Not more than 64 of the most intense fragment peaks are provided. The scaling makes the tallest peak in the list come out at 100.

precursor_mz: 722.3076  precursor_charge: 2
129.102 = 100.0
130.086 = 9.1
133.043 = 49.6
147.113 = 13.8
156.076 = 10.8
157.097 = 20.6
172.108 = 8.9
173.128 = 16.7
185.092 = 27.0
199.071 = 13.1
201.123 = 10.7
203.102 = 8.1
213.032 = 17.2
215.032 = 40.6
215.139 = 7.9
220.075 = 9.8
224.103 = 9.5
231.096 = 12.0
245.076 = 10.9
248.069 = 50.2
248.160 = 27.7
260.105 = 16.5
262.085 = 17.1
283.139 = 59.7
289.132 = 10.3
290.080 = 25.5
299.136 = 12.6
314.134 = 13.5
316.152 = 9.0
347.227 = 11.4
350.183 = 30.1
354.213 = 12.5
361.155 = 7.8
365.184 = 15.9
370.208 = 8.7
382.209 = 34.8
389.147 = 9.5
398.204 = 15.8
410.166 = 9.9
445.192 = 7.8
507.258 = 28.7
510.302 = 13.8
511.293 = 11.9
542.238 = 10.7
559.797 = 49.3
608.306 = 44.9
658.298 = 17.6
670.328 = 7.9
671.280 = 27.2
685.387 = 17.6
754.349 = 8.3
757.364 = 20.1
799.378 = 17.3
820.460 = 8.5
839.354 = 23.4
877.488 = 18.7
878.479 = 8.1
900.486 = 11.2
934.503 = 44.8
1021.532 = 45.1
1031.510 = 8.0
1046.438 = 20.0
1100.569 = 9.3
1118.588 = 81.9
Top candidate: unknown

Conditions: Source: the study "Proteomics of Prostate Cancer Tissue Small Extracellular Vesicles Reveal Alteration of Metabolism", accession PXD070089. The biological source of the sample is Mus musculus. Recorded for this sample: material: prostate tissue small extracellular vesicles; extract: ultracentrifugation with iodixanol density cushion. Protein cleavage by trypsin. Run on Q Exactive HF, fragmented with HCD.